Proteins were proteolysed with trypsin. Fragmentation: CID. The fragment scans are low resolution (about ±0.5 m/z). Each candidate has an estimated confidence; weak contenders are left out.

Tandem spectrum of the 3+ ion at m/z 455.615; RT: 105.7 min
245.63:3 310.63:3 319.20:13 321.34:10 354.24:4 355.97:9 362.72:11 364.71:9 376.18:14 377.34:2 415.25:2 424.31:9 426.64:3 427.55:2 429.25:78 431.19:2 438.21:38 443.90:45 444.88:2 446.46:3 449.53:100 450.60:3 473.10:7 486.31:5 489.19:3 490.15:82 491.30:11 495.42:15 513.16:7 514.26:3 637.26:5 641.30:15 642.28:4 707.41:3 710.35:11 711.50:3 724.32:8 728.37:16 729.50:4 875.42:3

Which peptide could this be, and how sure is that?
[TMT6plex]-LGIQSFNK[TMT6plex]
Confidence in the match: 99%
Next best: -

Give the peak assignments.
245.63 y2++; 319.20 y3++; 321.34 b4++; 362.72 y4++; 364.71 b5++; 376.18 y1; 377.34 y1 13C; 426.64 y5++; 429.25 b6-H2O++; 438.21 b6++; 449.53 precursor-H2O+++; 473.10 y2-NH3; 486.31 b7-H2O++; 490.15 y2; 491.30 y2 13C; 495.42 b7++; 513.16 b3; 514.26 b3 13C; 637.26 y3; 641.30 b4; 642.28 b4 13C; 710.35 b5-H2O; 711.50 b5-H2O 13C; 724.32 y4; 728.37 b5; 729.50 b5 13C; 875.42 b6

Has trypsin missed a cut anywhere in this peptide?
None.

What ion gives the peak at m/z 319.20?
m/z 319.20, ion y3++, the last 3 residues (FNK), charge 2+.

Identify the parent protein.
Hematopoietic progenitor cell antigen CD34 (Cd34, Q64314, Mus musculus), residues 267 to 274.

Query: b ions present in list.
b3, b4, b5, b6 and b7.